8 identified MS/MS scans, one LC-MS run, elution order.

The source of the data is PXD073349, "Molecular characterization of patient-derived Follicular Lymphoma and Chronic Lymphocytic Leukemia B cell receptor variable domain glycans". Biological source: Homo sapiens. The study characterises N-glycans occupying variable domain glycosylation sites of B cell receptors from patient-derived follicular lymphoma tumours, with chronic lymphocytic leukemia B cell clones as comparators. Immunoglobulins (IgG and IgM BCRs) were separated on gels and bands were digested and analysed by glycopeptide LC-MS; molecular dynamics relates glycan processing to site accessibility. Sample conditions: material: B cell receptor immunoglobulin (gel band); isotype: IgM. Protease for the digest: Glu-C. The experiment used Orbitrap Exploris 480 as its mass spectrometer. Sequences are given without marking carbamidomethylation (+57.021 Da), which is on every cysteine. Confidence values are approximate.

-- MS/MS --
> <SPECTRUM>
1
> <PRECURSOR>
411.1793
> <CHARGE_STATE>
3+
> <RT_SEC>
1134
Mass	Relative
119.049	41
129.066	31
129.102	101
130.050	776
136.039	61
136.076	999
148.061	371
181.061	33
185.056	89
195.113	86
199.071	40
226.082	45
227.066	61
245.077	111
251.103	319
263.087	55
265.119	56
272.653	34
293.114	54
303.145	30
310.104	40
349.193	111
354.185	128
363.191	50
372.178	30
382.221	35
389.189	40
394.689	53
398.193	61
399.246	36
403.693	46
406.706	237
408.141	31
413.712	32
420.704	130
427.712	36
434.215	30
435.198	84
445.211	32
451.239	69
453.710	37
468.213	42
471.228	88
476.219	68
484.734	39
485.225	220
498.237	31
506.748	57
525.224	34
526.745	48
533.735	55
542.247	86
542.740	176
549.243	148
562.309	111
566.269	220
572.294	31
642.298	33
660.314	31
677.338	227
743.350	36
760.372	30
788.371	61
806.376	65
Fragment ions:
148.061 y1
263.087 y2
435.198 b3
549.243 b4
677.338 b5
420.704 b6(2+)
485.225 b7(2+)
542.740 b8(2+)
130.050 y1-18
245.077 y2-18
468.213 y7-18(2+)
660.314 b5-17
476.219 b7-18(2+)
533.735 b8-18(2+)
251.103 a2
265.119 int(YE-28)
293.114 int(YE)
399.246 int(RNK)
408.141 int(YED)
434.215 int(YRN)
562.309 int(YRNK)
136.076 immonium Y
Proposed peptides:
  DYRNKYEDE [99%]
Mods: none; Precursor error: +0.6 ppm; Share of listed intensity explained: 62%; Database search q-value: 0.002; From protein: Keratin, type II cytoskeletal 1 (KRT1, P04264); Protein's organism: Homo sapiens; Order not shown by the fragments: D1-R3

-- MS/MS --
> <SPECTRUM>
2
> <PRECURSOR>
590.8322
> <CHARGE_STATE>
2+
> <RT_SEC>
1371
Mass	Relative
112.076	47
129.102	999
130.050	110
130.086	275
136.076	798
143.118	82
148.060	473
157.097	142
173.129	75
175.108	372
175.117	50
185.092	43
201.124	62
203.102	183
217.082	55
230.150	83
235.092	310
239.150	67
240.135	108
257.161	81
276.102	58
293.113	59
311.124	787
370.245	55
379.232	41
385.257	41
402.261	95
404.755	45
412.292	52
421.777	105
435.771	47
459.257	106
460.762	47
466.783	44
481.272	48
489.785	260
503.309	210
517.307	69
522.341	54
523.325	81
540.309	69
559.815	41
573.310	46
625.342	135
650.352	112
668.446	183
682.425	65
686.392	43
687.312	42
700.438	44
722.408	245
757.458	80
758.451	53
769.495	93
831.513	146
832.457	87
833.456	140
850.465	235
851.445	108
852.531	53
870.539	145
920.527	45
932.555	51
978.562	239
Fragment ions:
148.060 y1
311.124 y2
722.408 y6
850.465 y7
978.562 y8
489.785 y8(2+)
540.309 y9(2+)
203.102 b2
459.257 b4
700.438 b6
757.458 b7
379.232 b7(2+)
870.539 b8
435.771 b8(2+)
517.307 b9(2+)
130.050 y1-18
293.113 y2-18
832.457 y7-18
481.272 y8-17(2+)
185.092 b2-18
682.425 b6-18
852.531 b8-18
175.108 a2
230.150 int(TK)
257.161 int(KQ)
370.245 int(QKL)
385.257 int(KQK)
412.292 int(KLGI)
136.076 immonium Y
Proposed peptides:
  TTKQKLGIYE [99%]
Mods: none; Precursor error: -0.1 ppm; Share of listed intensity explained: 54%; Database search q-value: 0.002; From protein: Desmoplakin (DSP, P15924); Protein's organism: Homo sapiens; Order not shown by the fragments: K5-L6

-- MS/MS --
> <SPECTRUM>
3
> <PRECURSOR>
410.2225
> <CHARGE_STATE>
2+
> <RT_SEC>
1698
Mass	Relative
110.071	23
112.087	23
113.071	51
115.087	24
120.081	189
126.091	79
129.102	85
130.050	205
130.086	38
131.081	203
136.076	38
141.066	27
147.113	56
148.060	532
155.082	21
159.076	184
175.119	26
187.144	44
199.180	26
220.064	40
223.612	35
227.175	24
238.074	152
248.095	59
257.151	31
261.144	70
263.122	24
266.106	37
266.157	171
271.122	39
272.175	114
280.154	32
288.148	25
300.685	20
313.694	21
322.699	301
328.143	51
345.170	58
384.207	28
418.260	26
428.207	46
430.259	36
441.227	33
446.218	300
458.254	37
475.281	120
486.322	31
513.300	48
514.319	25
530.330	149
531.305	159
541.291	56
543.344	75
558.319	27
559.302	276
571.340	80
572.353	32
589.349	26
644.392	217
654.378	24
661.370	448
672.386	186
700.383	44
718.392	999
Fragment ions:
148.060 y1
261.144 y2
530.330 y4
661.370 y5
718.392 y6
159.076 b2
446.218 b4
223.612 b4(2+)
559.302 b5
280.154 b5(2+)
672.386 b6
130.050 y1-18
513.300 y4-17
257.151 y4-17(2+)
700.383 y6-18
141.066 b2-18
428.207 b4-18
541.291 b5-18
654.378 b6-18
131.081 a2
531.305 a5
644.392 a6
199.180 int(LL-28)
227.175 int(LL)
288.148 int(MR)
345.170 int(GMR)
458.254 int(GMRL)
514.319 int(MRLL)
112.087 immonium R-17
Proposed peptides:
  TGMRLLE [99%]
Mods: none; Precursor error: -1.9 ppm; Share of listed intensity explained: 67%; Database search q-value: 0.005; From protein: Desmoplakin (DSP, P15924); Protein's organism: Homo sapiens; Order not shown by the fragments: none

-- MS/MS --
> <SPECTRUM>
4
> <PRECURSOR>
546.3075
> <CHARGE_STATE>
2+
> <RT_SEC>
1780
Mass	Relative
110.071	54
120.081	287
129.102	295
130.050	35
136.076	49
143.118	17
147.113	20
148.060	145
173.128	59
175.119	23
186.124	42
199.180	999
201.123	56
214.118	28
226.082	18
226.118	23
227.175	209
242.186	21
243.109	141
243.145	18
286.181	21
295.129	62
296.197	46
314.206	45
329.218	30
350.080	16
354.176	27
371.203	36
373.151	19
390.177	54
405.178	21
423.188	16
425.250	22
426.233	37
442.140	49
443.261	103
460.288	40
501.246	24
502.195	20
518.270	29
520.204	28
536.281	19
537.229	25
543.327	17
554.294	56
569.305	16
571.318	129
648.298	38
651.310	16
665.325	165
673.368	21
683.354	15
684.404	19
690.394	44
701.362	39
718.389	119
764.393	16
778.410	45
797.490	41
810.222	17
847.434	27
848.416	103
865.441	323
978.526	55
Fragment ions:
148.060 y1
295.129 y2
423.188 y3
537.229 y4
665.325 y5
778.410 y6
865.441 y7
978.526 y8
227.175 b2
314.206 b3
797.490 b7
130.050 y1-18
405.178 y3-18
520.204 y4-17
648.298 y5-17
847.434 y7-18
848.416 y7-17
296.197 b3-18
199.180 a2
173.128 int(IS-28)
201.123 int(IS)
242.186 int(LK)
243.109 int(NQ)
243.145 int(KN)
329.218 int(SLK)
371.203 int(KNQ)
390.177 int(NQF)
443.261 int(SLKN)
518.270 int(KNQF)
120.081 immonium F
Proposed peptides:
  IISLKNQFE [99%]
Mods: none; Precursor error: -1.7 ppm; Share of listed intensity explained: 70%; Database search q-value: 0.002; From protein: Desmoplakin (DSP, P15924); Protein's organism: Homo sapiens; Order not shown by the fragments: none

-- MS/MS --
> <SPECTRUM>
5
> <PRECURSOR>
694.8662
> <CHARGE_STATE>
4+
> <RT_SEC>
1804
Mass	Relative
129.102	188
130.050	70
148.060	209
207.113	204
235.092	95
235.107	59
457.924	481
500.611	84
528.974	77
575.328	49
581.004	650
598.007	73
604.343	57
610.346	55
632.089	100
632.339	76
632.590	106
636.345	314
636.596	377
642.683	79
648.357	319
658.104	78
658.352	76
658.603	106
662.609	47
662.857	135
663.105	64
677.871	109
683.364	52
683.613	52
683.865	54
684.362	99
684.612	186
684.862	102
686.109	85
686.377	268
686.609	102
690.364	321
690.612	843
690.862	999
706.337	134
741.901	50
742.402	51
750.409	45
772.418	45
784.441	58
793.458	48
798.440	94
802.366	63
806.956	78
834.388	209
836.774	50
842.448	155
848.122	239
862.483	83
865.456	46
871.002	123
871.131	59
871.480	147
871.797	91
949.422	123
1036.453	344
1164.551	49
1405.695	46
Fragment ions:
148.060 y1
235.092 y2
706.337 y6
834.388 y7
949.422 y8
1036.453 y9
1164.551 y10
1405.695 y12
772.418 y19(3+)
636.345 y21(4+)
235.107 b2
686.377 b11(2+)
457.924 b11(3+)
750.409 b12(2+)
500.611 b12(3+)
806.956 b13(2+)
871.002 b14(2+)
581.004 b14(3+)
648.357 b16(3+)
848.122 b21(3+)
130.050 y1-18
677.871 b11-17(2+)
741.901 b12-17(2+)
798.440 b13-17(2+)
862.483 b14-17(2+)
207.113 a2
690.364 parent-18(4+)
690.612 parent-17(4+)
636.596 y21(4+) 13C
690.862 parent-17(4+) 13C
742.402 b12-17(2+) 13C
Proposed peptides:
  SFINNLRRRVDQLKSDQSRLDSE [99%]
Mods: none; Precursor error: -0.7 ppm; Share of listed intensity explained: 72%; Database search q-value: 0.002; From protein: Keratin, type II cytoskeletal 1 (KRT1, P04264); Protein's organism: Homo sapiens; Order not shown by the fragments: S1-F2, I3-N4, N5-D11, S18-D21

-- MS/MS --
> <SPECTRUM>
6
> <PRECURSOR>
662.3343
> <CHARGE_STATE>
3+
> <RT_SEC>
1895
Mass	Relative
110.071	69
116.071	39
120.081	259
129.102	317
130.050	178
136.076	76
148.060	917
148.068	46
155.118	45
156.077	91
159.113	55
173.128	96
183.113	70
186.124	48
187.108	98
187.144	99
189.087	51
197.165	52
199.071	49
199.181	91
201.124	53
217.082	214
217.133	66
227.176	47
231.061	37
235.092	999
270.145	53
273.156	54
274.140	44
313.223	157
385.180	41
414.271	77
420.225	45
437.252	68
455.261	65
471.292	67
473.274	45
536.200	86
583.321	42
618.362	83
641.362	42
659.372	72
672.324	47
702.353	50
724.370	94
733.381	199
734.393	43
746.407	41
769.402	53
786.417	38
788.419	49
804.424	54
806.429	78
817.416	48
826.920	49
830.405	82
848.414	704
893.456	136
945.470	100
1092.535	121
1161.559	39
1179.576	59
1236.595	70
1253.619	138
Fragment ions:
148.060 y1
235.092 y2
806.429 y8
893.456 y9
313.223 b3
414.271 b4
471.292 b5
618.362 b6
733.381 b7
848.414 b8
945.470 b9
1092.535 b10
1179.576 b11
1236.595 b12
130.050 y1-18
217.082 y2-18
788.419 y8-18
183.113 b2-17
830.405 b8-18
1161.559 b11-18
724.370 b14-18(2+)
817.416 b16-18(2+)
159.113 int(VS-28)
173.128 int(TV-28)
186.124 int(GK)
187.108 int(VS)
201.124 int(TV)
231.061 int(DD)
273.156 int(SGK)
274.140 int(SVS)
420.225 int(FSGK)
120.081 immonium F
Proposed peptides:
  KAITGFDDPFSGKTVSVSE [99%]
Mods: none; Precursor error: +1.1 ppm; Share of listed intensity explained: 71%; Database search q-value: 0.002; From protein: Desmoplakin (DSP, P15924); Protein's organism: Homo sapiens; Order not shown by the fragments: K1-I3, K13-V17

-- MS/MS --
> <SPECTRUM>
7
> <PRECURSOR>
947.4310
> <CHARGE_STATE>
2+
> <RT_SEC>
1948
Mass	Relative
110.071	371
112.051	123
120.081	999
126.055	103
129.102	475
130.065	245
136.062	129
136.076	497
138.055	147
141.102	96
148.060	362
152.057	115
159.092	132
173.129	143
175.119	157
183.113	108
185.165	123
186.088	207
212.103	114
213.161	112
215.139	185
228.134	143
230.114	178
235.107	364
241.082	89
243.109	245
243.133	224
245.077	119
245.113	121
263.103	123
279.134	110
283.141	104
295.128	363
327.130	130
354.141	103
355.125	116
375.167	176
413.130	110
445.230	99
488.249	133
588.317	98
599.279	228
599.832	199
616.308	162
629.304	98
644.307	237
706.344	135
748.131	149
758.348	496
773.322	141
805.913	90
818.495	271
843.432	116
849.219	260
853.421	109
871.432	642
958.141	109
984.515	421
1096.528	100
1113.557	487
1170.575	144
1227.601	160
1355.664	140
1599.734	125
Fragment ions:
148.060 y1
295.128 y2
243.133 b2
644.307 b5
758.348 b6
871.432 b7
984.515 b8
1113.557 b9
1170.575 b10
1227.601 b11
1355.664 b12
1599.734 b14
853.421 b7-18
1096.528 b9-17
215.139 a2
616.308 a5
843.432 a7
186.088 int(GQ)
228.134 int(NL)
235.107 int(DF-28)
243.109 int(GGQ)
245.077 int(ED)
263.103 int(DF)
110.071 immonium H
120.081 immonium F
136.076 immonium Y
Proposed peptides:
  IETYHNLLEGGQEDFE [99%]
Mods: none; Precursor error: +2.4 ppm; Share of listed intensity explained: 58%; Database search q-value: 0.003; From protein: Keratin, type I cytoskeletal 9 (KRT9, P35527); Protein's organism: Homo sapiens; Order not shown by the fragments: I1-E2, T3-H5, E13-D14

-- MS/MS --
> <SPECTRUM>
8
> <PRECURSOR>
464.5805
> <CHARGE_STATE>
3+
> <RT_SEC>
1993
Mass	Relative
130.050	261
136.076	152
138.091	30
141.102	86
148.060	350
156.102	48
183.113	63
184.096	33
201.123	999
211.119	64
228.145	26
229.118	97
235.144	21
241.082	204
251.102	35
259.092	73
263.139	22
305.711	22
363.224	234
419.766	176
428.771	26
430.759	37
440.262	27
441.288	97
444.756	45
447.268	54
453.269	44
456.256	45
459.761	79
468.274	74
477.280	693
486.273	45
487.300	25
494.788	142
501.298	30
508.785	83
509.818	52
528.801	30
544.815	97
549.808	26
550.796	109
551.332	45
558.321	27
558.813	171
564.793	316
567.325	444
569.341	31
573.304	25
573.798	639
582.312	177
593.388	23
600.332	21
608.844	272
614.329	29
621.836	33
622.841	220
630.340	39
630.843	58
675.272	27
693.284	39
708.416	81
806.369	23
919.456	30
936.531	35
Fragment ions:
148.060 y1
582.312 y9(2+)
229.118 b2
456.256 b4
569.341 b5
419.766 b7(2+)
477.280 b8(2+)
558.813 b9(2+)
622.841 b10(2+)
130.050 y1-18
259.092 y2-17
693.284 y5-17
806.369 y6-17
919.456 y7-17
573.304 y9-18(2+)
573.798 y9-17(2+)
630.340 y10-17(2+)
551.332 b5-18
936.531 b8-17
468.274 b8-18(2+)
549.808 b9-18(2+)
614.329 b10-17(2+)
201.123 a2
228.145 int(AR)
136.076 immonium Y
630.843 y10-17(2+) 13C
Proposed peptides:
  DLARLLRDYQE [99%]
Mods: none; Precursor error: -0.6 ppm; Share of listed intensity explained: 59%; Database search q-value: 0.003; Order not shown by the fragments: D1-L2, A3-R4, L6-R7